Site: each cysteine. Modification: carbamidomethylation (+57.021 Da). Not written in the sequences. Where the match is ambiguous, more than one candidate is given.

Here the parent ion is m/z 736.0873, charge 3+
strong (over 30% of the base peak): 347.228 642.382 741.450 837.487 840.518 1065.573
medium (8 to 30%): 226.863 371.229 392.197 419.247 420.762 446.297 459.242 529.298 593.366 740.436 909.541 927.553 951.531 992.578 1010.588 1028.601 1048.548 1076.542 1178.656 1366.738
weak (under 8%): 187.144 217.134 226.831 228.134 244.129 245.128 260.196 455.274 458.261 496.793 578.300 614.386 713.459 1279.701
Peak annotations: 260.196 y2 +LK | 347.228 y3 +S | 446.297 y4 +V | 593.366 y5 +F | 740.436 y6 +F | 837.487 y7 +P | 419.247 y7²⁺ | 951.531 y8 +N | 1065.573 y9 +N | 1178.656 y10 +L | 1279.701 y11 +T | 1366.738 y12 +S | 244.129 b2 +KD | 458.261 b4 +TI | 529.298 b5 +A | 642.382 b6 +L | 741.450 b7 +V | 371.229 b7²⁺ | 840.518 b8 +V | 420.762 b8²⁺ | 927.553 b9 +S | 1028.601 b10 +T | 1048.548 y9-NH3 | 909.541 b9-H2O | 455.274 b9-H2O²⁺ | 1010.588 b10-H2O | 614.386 a6 | 713.459 a7 | 217.134 PF-CO internal | 228.134 LN internal | 245.128 PF internal | 392.197 PFF internal | 578.300 PFFVS internal
Candidates: {"KDTIALVVSTLNNPFFVSLK": "confident, 99%"}
Formula: C103H168N24O29
Monoisotopic mass: 2205.2409 Da
Mass error: -0.4 ppm
Bonds covered: 16 of 19
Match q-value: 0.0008
Taxon: Escherichia coli
Cleavage: one end was not made by the enzyme

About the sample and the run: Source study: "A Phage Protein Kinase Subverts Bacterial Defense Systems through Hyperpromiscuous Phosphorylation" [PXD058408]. The material is from Escherichia coli. Experimental condition: material: cells. Proteolysis was carried out with trypsin. These are HCD spectra.